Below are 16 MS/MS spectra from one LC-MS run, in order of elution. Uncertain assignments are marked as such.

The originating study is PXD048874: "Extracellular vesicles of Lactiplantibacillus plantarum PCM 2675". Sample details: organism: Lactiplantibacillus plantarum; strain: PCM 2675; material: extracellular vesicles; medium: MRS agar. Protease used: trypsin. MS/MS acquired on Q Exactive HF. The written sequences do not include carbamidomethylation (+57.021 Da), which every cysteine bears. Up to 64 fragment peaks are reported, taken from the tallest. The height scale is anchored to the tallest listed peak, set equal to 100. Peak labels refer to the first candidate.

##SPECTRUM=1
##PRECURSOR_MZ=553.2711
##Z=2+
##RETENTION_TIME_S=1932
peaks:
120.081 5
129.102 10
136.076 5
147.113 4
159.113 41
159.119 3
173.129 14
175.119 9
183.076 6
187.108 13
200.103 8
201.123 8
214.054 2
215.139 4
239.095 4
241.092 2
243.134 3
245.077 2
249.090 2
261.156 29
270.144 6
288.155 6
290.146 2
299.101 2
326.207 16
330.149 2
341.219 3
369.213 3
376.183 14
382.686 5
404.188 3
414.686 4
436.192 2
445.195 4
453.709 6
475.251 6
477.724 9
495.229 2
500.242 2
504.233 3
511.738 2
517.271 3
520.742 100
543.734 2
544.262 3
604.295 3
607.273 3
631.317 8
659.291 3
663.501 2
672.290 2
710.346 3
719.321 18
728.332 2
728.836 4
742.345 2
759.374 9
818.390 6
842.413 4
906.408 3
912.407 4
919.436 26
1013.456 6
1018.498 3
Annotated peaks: a2 159.11, y2 261.16, y8 919.44, y6 719.32, y3 376.18, b2 187.11, y1-H2O 129.10, y4 475.25, b3-H2O 270.14, b3 288.16, y7 818.39, y1 147.11, TVDE internal 445.20, y5 604.30, y9 1018.50, b4-H2O 369.21, parent-H2O 2+ 544.26
Suggested sequence: SVTVDEVN(deam)NK (confidence 95%)
Mods: deamidation on N8
Calculated mass: 1104.5299 Da
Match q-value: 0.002

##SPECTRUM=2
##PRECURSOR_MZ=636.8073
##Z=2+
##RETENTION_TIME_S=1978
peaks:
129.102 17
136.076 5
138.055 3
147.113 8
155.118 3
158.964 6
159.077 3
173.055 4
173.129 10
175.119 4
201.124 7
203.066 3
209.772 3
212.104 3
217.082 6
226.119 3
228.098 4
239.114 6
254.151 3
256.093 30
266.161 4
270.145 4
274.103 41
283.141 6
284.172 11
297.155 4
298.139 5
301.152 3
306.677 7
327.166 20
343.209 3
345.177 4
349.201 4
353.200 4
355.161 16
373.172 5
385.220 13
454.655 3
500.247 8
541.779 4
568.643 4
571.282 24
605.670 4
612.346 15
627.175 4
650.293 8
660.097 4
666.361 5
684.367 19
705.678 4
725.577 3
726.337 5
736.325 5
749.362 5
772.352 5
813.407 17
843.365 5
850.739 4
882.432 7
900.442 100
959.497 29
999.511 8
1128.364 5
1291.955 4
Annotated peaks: y8 900.44, b3 274.10, b3-H2O 256.09, y5 571.28, y6 684.37, y1-H2O 129.10, y7 813.41, b4-H2O 355.16, y3 385.22, y2 284.17, TV-CO internal 173.13, y4 500.25, y9 999.51, y1 147.11, y8-H2O 882.43, TV internal 201.12, TH internal 239.11, DT internal 217.08, b4 373.17, y6-H2O 666.36, y10-H2O 2+ 541.78, a4 345.18, b2 173.06, y2-H2O 266.16
Suggested sequence: GDTVSEIADTHK (confidence 99%)
Mods: none
Calculated mass: 1271.5994 Da
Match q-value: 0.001

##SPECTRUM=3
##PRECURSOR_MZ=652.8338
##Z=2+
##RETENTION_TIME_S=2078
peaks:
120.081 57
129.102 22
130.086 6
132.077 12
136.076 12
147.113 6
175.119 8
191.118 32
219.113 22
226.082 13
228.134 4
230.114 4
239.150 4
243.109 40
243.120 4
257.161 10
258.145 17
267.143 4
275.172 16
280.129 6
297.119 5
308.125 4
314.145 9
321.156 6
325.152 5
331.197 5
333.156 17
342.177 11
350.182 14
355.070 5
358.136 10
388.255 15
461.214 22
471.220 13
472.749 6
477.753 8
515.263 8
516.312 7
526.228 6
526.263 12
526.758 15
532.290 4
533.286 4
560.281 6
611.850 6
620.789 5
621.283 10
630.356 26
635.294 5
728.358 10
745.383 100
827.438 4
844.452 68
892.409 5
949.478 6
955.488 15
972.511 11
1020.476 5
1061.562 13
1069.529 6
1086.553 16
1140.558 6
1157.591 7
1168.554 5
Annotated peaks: y6 745.38, y7 844.45, imm. F 120.08, NQ internal 243.11, a2 191.12, y5 630.36, y1-H2O 129.10, b2 219.11, b4 461.21, y2-NH3 258.15, b3 333.16, y2 275.17, y9 1086.55, y3 388.26, y8-NH3 955.49, N(deam)NQI internal 471.22, y8 972.51, NQV internal 342.18, y6-NH3 728.36, N(deam)NQ internal 358.14, y2-H2O 257.16, ANQ internal 314.15, y10 1157.59, y4 516.31, y1 147.11, y9-NH3 1069.53, b5 560.28, y1-NH3 130.09, QV internal 228.13, a5 532.29
Suggested sequence: FANQVN(deam)NQIQK (confidence 90%); FANQVNN(deam)QIQK (confidence 5%)
Mods: deamidation on N6
Calculated mass: 1303.6521 Da
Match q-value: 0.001

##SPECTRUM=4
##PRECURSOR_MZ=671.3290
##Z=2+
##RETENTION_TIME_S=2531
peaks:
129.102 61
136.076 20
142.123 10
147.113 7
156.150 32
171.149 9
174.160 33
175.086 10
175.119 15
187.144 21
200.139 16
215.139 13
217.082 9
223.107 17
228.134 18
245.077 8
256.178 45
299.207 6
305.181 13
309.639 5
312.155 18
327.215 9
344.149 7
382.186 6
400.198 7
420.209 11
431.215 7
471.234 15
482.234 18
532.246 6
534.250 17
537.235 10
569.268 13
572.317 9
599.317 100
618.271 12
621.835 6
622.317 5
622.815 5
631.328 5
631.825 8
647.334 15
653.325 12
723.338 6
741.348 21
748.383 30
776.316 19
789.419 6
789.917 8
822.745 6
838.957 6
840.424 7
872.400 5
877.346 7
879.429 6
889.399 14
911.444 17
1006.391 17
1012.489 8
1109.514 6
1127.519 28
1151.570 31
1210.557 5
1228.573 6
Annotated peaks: y1-H2O 129.10, y7 748.38, y10 1127.52, a2 187.14, imm. Y 136.08, b3-H2O 312.16, y5 534.25, y8 911.44, y6 647.33, y3 305.18, b2 215.14, y4 420.21, y9 1012.49, y1 147.11, b4 431.22, y11 1228.57, y10-H2O 1109.51, y11-H2O 1210.56
Suggested sequence: LTDTYTLNN(deam)GTK (confidence 99%)
Mods: deamidation on N9
Calculated mass: 1340.6460 Da
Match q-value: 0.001

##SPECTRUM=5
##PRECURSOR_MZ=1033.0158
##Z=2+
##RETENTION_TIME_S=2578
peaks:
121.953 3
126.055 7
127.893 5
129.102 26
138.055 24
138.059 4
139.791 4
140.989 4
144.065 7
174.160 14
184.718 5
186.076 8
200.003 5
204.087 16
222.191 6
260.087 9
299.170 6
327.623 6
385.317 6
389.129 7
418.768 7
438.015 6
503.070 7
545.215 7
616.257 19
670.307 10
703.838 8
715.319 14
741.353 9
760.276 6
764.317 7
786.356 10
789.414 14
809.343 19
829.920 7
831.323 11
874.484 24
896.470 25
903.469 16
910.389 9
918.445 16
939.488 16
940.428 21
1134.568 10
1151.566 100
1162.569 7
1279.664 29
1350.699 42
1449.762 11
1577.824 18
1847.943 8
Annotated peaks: y11 1151.57, y13 1350.70, y12 1279.66, b7 616.26, y16 1577.82, y18 2+ 903.47, y9 939.49, b8 715.32, y16 2+ 789.41, y14 1449.76, y6 670.31, b9 786.36, b3 260.09, y7 741.35, b6 545.22, b4 389.13, GAVA internal 299.17
Suggested sequence: SGDEVGAVAKPDVVATSGSYR (confidence 99%)
Mods: none
Calculated mass: 2064.0124 Da
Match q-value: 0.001

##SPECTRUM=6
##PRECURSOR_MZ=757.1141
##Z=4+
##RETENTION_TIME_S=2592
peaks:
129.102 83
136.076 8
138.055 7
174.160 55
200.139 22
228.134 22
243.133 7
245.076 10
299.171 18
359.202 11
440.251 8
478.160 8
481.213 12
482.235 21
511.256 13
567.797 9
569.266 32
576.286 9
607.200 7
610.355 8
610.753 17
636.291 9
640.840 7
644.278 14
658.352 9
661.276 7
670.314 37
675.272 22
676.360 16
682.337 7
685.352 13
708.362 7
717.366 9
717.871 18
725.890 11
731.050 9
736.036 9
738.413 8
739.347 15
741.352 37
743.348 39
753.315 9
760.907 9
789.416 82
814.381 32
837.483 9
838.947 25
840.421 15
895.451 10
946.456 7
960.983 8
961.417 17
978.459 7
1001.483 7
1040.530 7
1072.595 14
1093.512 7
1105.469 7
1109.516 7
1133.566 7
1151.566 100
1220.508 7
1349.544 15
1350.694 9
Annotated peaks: y11 1151.57, y16 2+ 789.42, b7 743.35, y6 670.31, y7 741.35, y5 569.27, b8 814.38, y17 2+ 838.95, AK internal 200.14, VGA internal 228.13, b13 2+ 675.27, y4 482.24, GAVA internal 299.17, b9 961.42, b12 2+ 610.75, y8 840.42, b13 1349.54, b6 644.28, b5 481.21, DE internal 245.08, y13 1350.69, b15 2+ 753.32, y11 2+ 576.29, y15 2+ 760.91, imm. Y 136.08, y19 2+ 960.98, KPDV internal 440.25, b12 1220.51, b11 1105.47, y11-H2O 1133.57, b22 2+ 1093.51
Suggested sequence: SGAQHYVAM(ox)SGDEVGAVAKPDVVATSGSYR (confidence 99%)
Mods: oxidation on M9
Calculated mass: 3024.4247 Da
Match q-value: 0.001

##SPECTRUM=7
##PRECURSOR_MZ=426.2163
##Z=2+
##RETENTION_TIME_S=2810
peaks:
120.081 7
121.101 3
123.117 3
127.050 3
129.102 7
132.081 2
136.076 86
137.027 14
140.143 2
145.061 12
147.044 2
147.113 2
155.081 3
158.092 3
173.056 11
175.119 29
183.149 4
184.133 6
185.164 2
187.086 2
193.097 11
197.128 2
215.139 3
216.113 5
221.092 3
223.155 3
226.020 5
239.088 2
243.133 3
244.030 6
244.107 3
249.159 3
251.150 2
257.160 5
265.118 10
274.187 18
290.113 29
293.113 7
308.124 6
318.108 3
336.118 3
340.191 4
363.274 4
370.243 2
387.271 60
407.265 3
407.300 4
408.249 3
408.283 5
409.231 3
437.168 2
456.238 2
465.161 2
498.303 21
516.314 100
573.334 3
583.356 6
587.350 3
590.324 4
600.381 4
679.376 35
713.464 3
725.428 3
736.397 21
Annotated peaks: y4 516.31, imm. Y 136.08, y3 387.27, y5 679.38, y1 175.12, y4-H2O 498.30, y6 736.40, y2 274.19, a2 145.06, GY-CO internal 193.10, b2 173.06, YE-CO internal 265.12, YE internal 293.11, a3 308.12, y2-NH3 257.16, y5 2+ 340.19, GY internal 221.09, b3 336.12, b3-H2O 318.11, EL internal 243.13, y1-NH3 158.09, EL-CO internal 215.14, b4 465.16, a4 437.17, y3-NH3 370.24
Suggested sequence: N(deam)GYELVR (confidence 99%)
Mods: deamidation on N1
Calculated mass: 850.4185 Da
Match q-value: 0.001

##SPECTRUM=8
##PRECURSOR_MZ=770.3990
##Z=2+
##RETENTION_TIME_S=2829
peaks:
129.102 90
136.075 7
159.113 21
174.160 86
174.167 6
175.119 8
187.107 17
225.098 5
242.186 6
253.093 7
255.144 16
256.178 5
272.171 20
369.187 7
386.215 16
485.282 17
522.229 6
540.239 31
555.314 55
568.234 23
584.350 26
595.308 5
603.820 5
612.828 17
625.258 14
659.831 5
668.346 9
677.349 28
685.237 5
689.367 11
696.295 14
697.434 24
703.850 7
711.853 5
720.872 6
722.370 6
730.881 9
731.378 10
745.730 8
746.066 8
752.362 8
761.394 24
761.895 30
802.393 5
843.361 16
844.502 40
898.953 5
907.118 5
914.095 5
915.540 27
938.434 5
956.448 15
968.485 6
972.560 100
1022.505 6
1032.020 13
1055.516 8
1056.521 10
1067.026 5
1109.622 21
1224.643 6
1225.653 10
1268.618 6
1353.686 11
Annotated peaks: y9 972.56, y10 2+ 555.31, y7 844.50, a5 540.24, parent-H2O 2+ isotope 761.90, y12 2+ 677.35, y8 915.54, y5 584.35, parent-H2O 2+ 761.39, y6 697.43, b5 568.23, a2 159.11, y10 1109.62, y2 272.17, b2 187.11, y11 2+ 612.83, y4 485.28, y2-NH3 255.14, b8 843.36, y3 386.22, b9 956.45, b7 696.30, b6 625.26, y12 1353.69, b10 isotope 1056.52, y12-H2O 2+ 668.35, y1 175.12, b10 1055.52, y3-NH3 369.19, DH internal 253.09, b12 1268.62, y11 1224.64, y11-H2O 2+ 603.82, DH-CO internal 225.10, b9-H2O 938.43
Suggested sequence: SVEDHGAFLVVNPR (confidence 99%)
Mods: none
Calculated mass: 1538.7841 Da
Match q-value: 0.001

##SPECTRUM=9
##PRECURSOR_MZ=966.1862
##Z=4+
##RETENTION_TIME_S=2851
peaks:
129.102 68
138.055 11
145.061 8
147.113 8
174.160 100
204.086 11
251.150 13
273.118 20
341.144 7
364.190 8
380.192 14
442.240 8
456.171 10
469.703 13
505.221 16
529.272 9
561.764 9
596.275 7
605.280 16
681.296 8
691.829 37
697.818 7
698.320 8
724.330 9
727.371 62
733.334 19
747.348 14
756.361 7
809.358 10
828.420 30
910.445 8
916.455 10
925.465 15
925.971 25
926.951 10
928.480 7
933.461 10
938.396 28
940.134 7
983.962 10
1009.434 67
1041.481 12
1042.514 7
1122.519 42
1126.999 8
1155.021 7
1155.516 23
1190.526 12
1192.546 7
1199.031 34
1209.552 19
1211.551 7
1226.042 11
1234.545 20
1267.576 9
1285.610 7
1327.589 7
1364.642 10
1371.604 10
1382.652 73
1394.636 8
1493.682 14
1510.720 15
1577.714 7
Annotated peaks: y13 1382.65, y1-H2O 129.10, b8 1009.43, y7 727.37, b9 1122.52, y13 2+ 691.83, y23 2+ 1199.03, y8 828.42, b7 938.40, y22 2+ 1155.52, SGQ internal 273.12, y24 2+ 1234.55, b13 2+ 733.33, b10 1209.55, b8 2+ 505.22, b10 2+ 605.28, y14 1510.72, y14-NH3 1493.68, y14-NH3 2+ 747.35, b3 380.19, b7 2+ 469.70, b2 251.15, y19 2+ 1041.48, y23-NH3 2+ 1190.53, y24-NH3 2+ 1226.04, b6 809.36, y13-H2O 1364.64, PDQD internal 456.17, y18 2+ 983.96, b9 2+ 561.76, y5 529.27, b13-H2O 2+ 724.33, SG internal 145.06, y1 147.11, y4 442.24, b12 2+ isotope 698.32, b12 1394.64, y7 2+ 364.19, b5 681.30, y21 2+ 1127.00, b10-H2O 2+ 596.28, y12 1285.61, y10 1042.51, QPD internal 341.14, b12 2+ 697.82
Suggested sequence: LHEWDQEALSGQASGGNDNN(deam)QVQPDQDVTPTSGTHK (confidence 55%); LHEWDQEALSGQASGGNDN(deam)NQVQPDQDVTPTSGTHK (confidence 35%); LHEWDQEALSGQASGGNDNNQ(deam)VQPDQDVTPTSGTHK (confidence 5%)

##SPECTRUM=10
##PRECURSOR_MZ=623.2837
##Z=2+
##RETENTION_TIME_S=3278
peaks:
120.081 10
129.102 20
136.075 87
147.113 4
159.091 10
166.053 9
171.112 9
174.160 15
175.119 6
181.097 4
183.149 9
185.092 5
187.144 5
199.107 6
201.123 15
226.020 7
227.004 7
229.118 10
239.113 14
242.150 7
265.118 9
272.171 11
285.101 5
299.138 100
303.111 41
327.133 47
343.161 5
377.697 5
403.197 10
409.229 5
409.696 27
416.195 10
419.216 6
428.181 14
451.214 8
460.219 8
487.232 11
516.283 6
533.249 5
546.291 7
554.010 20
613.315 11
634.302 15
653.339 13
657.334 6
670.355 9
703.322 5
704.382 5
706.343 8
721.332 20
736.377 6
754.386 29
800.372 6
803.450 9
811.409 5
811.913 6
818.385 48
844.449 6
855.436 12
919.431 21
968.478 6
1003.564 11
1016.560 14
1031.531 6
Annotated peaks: a2 299.14, imm. Y 136.08, y7 818.39, b2 327.13, y2 303.11, y7-CH4SO 754.39, y7 2+ 409.70, y8 919.43, y6 721.33, y5 634.30, y2-CH4SO 239.11, b3 428.18, PSFAIH internal 653.34, y8-CH4SO 855.44, y4 487.23, imm. F 120.08, PSFA internal 403.20, y3 416.20, YT internal 265.12, TP-CO internal 171.11, y1 166.05, y8-H2O 2+ 451.21, y8 2+ 460.22, y6-CH4SO 657.33, PSFAI internal 516.28, TP internal 199.11, y7-H2O 800.37, y2-H2O 285.10, y7-CH4SO 2+ 377.70, PS internal 185.09, y6-H2O 703.32, TP-H2O internal 181.10
Suggested sequence: YYTPSFAIHM(ox) (confidence 99%)
Mods: oxidation on M10
Calculated mass: 1244.5536 Da
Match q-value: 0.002

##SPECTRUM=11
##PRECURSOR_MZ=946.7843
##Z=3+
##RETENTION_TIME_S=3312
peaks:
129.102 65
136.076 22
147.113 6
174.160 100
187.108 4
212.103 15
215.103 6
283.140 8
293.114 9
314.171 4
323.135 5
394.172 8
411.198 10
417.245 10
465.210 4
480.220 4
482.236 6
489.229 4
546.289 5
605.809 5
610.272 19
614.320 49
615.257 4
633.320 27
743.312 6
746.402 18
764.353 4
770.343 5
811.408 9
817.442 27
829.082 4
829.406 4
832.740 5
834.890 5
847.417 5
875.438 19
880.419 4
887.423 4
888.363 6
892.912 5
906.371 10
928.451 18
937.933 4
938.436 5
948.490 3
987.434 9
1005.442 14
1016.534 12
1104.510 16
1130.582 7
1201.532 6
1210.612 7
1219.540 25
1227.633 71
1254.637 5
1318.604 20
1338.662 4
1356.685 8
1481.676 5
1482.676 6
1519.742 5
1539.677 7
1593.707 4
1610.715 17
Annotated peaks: y12 1227.63, y1-H2O 129.10, y12 2+ 614.32, y6 633.32, y8 817.44, b10 1219.54, imm. Y 136.08, b11 1318.60, b10 2+ 610.27, y7 746.40, b13 1610.72, b9 1104.51, PN internal 212.10, b8 1005.44, y10 1016.53, b7 906.37, y4 417.25, PNAQ internal 411.20, YE internal 293.11, b8-H2O 987.43, y13 1356.69, PNA internal 283.14, y12-NH3 1210.61, y11 1130.58, b6 743.31, b12 isotope 1482.68, y1 147.11, VD internal 215.10, b7-H2O 888.36, b10-H2O 1201.53, PNAQA internal 482.24, b12 1481.68, y5 546.29, y14 1519.74, y12-NH3 2+ 605.81, VD-CO internal 187.11, b5 615.26, y13-H2O 1338.66, VVD internal 314.17
Suggested sequence: ENAYHQYVVDVYEPNAQAISEAQAK selected as M+1 (confidence 99%)
Mods: none
Calculated mass: 2836.3304 Da
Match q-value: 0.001

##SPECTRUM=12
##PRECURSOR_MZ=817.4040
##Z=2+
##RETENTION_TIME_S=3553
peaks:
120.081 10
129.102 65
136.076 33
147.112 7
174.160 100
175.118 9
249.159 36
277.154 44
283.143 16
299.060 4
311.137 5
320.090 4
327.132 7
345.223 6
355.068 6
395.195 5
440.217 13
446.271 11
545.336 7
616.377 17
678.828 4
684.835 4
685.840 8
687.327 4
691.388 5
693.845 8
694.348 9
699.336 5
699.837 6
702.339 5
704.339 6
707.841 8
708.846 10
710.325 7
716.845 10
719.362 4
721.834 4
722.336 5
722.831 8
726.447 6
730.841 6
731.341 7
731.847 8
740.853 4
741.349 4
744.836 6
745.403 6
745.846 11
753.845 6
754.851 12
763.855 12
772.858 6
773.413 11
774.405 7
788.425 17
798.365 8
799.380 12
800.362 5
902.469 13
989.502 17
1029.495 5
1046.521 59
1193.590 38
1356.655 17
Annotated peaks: y11 1046.52, b2 277.15, y12 1193.59, a2 249.16, imm. Y 136.08, y6 616.38, y8 788.43, y13 1356.66, y10 989.50, YF-CO internal 283.14, y9 902.47, b3 440.22, imm. F 120.08, y1 175.12, b6 731.34, y5 545.34, YY internal 327.13, y3 345.22, y11-NH3 1029.50, YF internal 311.14, y13 2+ 678.83
Suggested sequence: LYYFGSNGDAISGLR selected as M+1 (confidence 99%)
Mods: none
Calculated mass: 1631.7944 Da
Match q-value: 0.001

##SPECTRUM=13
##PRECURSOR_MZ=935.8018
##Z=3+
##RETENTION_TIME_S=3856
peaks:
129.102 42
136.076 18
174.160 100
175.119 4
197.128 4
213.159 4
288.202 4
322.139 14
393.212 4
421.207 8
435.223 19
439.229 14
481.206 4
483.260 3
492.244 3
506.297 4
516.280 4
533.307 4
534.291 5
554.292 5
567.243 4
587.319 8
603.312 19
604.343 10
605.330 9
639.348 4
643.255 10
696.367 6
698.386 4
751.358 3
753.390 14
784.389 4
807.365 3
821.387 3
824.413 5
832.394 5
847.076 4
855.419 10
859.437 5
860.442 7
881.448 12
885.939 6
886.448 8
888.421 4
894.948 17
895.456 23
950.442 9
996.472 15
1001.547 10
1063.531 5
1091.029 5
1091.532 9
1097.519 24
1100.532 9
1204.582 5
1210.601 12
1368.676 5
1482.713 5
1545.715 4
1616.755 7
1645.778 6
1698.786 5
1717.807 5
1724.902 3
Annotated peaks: y10 1097.52, imm. Y 136.08, y9 996.47, y3 439.23, y7 753.39, b3 322.14, y8 881.45, y11 1210.60, b6 605.33, y21-NH3 2+ 1091.53, b4 421.21, b6-H2O 587.32, y6 696.37, y15 1645.78, b5 534.29, PNTGLA internal 554.29, y21-H2O 2+ 1091.03, y13 1368.68, y14 1482.71, a4 393.21, a5 506.30, y5 639.35, b5-H2O 516.28, y1 175.12
Suggested sequence: TGYVLAPNTGLAYNGTLTDQGGTVTYR selected as M+2 (confidence 60%); TGYVLAPN(deam)TGLAYNGTLTDQGGTVTYR selected as M+1 (confidence 30%)

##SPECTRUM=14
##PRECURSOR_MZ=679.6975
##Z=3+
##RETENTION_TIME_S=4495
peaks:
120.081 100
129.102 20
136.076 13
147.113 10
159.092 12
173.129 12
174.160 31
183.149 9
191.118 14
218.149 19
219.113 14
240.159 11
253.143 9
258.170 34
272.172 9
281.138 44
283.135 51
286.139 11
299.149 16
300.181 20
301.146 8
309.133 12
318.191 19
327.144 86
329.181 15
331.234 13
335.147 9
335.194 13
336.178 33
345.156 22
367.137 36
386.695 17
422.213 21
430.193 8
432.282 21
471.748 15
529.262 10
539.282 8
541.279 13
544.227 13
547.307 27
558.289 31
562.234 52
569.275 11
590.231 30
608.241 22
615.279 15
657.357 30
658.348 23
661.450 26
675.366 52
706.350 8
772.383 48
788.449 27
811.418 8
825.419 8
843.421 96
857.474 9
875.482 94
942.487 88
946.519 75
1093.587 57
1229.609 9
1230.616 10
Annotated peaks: imm. F 120.08, b9 843.42, y8 875.48, b10 942.49, y9 946.52, y10 1093.59, y6 675.37, b8 772.38, b6 558.29, b7 657.36, y7 788.45, y5 547.31, b9 2+ 422.21, y4 432.28, y1-H2O 129.10, y2 218.15, b8 2+ 386.70, b10 2+ 471.75, b7 2+ 329.18, FA-CO internal 191.12, FA internal 219.11, y3 331.23, AVD internal 286.14, y1 147.11, b13-H2O isotope 1230.62, y8-H2O 857.47, b13-H2O 1229.61
Suggested sequence: KDATAAVDAVFASIQDTLAK selected as M+2 (confidence 99%)
Mods: none
Calculated mass: 2034.0633 Da
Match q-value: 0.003

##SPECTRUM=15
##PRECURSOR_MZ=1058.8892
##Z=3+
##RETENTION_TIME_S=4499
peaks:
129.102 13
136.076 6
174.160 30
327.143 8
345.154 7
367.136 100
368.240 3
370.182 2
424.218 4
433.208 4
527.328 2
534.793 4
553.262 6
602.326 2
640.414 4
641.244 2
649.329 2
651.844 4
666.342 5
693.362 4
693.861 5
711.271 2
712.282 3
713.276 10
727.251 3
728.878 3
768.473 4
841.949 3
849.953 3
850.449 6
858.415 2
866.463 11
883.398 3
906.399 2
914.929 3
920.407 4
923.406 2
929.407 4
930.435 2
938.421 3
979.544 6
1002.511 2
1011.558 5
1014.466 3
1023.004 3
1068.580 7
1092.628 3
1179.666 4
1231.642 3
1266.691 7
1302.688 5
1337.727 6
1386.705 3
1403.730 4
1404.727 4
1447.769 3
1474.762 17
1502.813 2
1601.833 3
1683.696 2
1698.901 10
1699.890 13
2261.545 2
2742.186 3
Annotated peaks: b14 1474.76, y1-H2O 129.10, y15 isotope 1699.89, y7 866.46, y15 1698.90, b10 1068.58, y11 1266.69, y8 979.54, imm. Y 136.08, y15 2+ isotope 850.45, y12 1337.73, y4 553.26, b12 1302.69, y5 666.34, b13-NH3 2+ 693.86, b9 1011.56, b13-H2O 2+ 693.36, b13 isotope 1404.73, b7 768.47, b10 2+ 534.79, b13 1403.73, y10 1179.67, APTY internal 433.21, b12 2+ 651.84, b6 640.41, y3 424.22, y15 2+ 849.95, b14-H2O 2+ 728.88, b11 1231.64, b13-NH3 1386.71, y14 1601.83, y9 1092.63, b5 527.33
Suggested sequence: RVASLLQQDGYATAPTYASSLISIIEYNK selected as M+2 (confidence 99%)
Mods: none
Calculated mass: 3171.6452 Da
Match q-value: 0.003

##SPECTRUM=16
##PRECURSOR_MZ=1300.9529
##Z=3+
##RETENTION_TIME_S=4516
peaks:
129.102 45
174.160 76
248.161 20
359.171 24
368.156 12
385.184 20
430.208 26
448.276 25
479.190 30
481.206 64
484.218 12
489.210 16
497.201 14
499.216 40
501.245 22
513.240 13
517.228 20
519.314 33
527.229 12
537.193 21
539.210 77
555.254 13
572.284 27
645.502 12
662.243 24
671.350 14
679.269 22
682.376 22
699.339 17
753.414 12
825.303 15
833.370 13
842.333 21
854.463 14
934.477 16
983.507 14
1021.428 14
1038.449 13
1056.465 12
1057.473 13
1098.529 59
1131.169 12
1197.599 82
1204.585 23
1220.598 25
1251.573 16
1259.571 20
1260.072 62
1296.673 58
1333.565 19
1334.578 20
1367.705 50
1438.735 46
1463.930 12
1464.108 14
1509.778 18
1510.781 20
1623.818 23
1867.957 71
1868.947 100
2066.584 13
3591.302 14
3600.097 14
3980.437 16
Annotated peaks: y18 isotope 1868.95, y11 1197.60, y18 1867.96, y10 1098.53, y12 1296.67, y13 1367.71, y14 1438.74, y1-H2O 129.10, y5 519.31, PFNAAA internal 572.28, PFNA internal 430.21, y4 448.28, PFN internal 359.17, b7-NH3 662.24, y16 1623.82, y6 682.38, PFNAA internal 501.25, b7 679.27, b8 842.33, GQQA internal 385.18, b12 isotope 1334.58, y2 248.16, y15 isotope 1510.78, b12 1333.57, y15 1509.78, y18 2+ 934.48, b8-NH3 825.30, y9 983.51, y8 854.46, b10 isotope 1057.47, b10-H2O 1038.45, b10 1056.47, y7 753.41
Suggested sequence: YSGDAANYTINYSVGQQAQPFNAAAVVDETAYATVTK selected as M+2 (confidence 95%)
Mods: none
Calculated mass: 3897.8333 Da
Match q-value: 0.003